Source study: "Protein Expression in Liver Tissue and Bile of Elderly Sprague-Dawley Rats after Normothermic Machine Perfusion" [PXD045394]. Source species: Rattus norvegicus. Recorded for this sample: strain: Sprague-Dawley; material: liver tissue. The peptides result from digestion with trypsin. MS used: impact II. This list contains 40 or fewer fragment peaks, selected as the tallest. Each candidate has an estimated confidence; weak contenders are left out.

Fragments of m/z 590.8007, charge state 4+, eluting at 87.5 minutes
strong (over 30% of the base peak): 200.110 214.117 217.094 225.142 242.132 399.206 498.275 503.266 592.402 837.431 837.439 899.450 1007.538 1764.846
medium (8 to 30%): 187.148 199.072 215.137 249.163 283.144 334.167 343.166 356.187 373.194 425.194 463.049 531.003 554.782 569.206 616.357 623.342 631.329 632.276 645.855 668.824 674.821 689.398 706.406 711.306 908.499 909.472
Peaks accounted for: 399.206 y3 +SHR, 200.110 y3++, 498.275 y4 +V, 899.450 y7 +NTW, 631.329 y16+++, 334.167 y5-NH3++, 837.431 y14-H2O++, 215.137 a2
Sequences that fit: {"ELPEVTNSVLHEINTWVSHR": "low, 60%"}
Neutral mass: 2359.174 Da